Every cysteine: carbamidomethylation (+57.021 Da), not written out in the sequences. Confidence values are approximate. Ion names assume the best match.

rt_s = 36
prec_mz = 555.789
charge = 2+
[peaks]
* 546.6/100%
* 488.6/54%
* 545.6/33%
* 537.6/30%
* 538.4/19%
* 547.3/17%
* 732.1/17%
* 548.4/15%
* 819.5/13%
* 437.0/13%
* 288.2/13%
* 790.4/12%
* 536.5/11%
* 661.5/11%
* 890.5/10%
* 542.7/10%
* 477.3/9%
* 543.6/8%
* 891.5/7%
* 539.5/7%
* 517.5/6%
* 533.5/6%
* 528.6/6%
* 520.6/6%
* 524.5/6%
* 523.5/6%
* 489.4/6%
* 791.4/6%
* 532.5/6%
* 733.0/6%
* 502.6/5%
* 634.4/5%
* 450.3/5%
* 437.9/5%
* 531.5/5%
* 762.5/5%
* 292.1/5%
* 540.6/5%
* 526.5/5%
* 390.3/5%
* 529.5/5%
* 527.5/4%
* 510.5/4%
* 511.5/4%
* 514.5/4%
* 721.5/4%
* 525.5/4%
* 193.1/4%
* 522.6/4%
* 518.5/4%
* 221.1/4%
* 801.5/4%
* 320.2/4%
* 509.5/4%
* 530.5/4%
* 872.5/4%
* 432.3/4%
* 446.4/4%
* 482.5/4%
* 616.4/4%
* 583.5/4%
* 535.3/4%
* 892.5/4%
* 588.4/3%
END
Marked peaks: y4+ = 390.3; y5+ +S = 477.3; y6+ +A = 548.4; y7+ +L = 661.5; y8+ +T = 762.5; y9+ +G = 819.5; y10+ +A = 890.5; b2+ +GY = 221.1; b5+ +AGT = 450.3; b7+ +LA = 634.4; b8+ +S = 721.5; y9-H2O+ = 801.5; y10-H2O+ = 872.5; y10-H2O++ = 437.0; b5-H2O+ = 432.3; b7-H2O+ = 616.4; a2+ = 193.1; p-H2O++ = 546.6; y10+ 13C = 891.5
Candidates, best first:
* GYAGTLASGSVK (0.99)
Formula: C48H79N13O17 | Theoretical neutral mass: 1109.5717 Da | Intensity explained: 37% | Bonds covered: 7 of 11 | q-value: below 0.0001 | Measured neutral mass: 1109.563 Da | Residues the ladder does not order: G1-Y2, G9-K12

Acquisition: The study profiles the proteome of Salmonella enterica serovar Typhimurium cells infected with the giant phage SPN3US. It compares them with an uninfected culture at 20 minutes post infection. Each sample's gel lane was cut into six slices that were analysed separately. Enzyme: trypsin. Mass spectrometer: LTQ Orbitrap Velos. MS2 resolution: low (0.5 m/z tolerance).